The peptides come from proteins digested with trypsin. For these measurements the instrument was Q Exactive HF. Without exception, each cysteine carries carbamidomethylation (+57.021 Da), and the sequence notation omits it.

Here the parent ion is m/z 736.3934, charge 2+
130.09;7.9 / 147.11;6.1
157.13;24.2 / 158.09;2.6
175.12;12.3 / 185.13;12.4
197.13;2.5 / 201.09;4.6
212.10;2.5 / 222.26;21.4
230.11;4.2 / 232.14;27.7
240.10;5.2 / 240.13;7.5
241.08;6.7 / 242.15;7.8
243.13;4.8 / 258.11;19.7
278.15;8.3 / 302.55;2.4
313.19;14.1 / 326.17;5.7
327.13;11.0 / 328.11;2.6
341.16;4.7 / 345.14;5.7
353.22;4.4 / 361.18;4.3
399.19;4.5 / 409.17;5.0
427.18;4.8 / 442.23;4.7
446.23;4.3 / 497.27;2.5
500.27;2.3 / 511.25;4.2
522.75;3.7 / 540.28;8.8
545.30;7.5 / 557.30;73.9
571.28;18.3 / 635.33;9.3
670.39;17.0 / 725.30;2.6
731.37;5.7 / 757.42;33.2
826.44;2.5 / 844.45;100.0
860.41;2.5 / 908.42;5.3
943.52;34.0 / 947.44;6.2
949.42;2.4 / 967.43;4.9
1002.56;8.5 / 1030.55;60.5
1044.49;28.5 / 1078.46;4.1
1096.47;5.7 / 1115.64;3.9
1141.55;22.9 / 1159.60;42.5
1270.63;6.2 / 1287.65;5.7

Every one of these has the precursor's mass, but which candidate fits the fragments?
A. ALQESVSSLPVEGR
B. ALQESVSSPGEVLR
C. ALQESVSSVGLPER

A, peptide ALQESVSSLPVEGR. Per candidate, the matched b and y ions number 14 for A, 11 for B and 11 for C.

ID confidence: near certain
Peak assignments: 157.13 [a2], 158.09 [y1-NH3], 175.12 [y1], 185.13 [b2], 197.13 [internal PV], 230.11 [internal QE-CO], 232.14 [y2], 240.10 [internal QE-H2O], 242.15 [internal LQ], 258.11 [internal QE], 313.19 [b3], 326.17 [internal PVE], 327.13 [internal QES-H2O], 345.14 [internal QES], 361.18 [y3], 442.23 [b4], 511.25 [b5-H2O], 540.28 [y5-NH3], 557.30 [y5], 635.33 [y12-H2O++], 670.39 [y6], 757.42 [y7], 826.44 [y8-H2O], 844.45 [y8], 943.52 [y9], 1030.55 [y10], 1159.60 [y11], 1270.63 [y12-NH3], 1287.65 [y12]